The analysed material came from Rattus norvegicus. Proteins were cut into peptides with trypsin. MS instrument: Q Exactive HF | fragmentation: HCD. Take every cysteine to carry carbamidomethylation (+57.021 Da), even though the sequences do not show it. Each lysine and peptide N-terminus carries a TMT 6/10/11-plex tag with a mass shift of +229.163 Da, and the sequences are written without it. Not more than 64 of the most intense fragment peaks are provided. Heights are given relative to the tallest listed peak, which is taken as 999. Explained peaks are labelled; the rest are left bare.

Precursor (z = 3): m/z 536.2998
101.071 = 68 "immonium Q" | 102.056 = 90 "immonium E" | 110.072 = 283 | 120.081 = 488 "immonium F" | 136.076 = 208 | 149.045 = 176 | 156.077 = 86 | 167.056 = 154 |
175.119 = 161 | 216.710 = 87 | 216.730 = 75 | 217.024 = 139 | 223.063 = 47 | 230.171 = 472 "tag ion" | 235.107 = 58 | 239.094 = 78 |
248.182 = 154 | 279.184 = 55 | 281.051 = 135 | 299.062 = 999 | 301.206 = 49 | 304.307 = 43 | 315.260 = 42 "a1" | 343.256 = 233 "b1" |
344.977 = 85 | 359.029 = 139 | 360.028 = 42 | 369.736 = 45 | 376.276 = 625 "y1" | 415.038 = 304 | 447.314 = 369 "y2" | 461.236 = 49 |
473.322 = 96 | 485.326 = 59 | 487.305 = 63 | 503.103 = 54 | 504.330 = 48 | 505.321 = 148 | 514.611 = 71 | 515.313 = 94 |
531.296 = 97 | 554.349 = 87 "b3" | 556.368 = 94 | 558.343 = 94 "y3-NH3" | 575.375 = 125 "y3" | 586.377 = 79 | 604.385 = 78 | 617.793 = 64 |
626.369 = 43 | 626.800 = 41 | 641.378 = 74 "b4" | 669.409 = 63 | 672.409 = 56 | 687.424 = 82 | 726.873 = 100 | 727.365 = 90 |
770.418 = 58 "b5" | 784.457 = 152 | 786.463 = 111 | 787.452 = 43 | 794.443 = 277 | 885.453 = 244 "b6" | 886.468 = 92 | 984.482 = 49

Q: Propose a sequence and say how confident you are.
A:
1. LPNSEDFQAK [0.99]

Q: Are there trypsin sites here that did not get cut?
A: No.

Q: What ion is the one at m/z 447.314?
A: m/z 447.314 is assigned as y2, that is, the last 2 residues (AK), charge 1+.

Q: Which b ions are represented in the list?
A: b1, b3, b4, b5 and b6.

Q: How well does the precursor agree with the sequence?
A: Since the calculated m/z is 536.2995, the error works out to +0.5 ppm.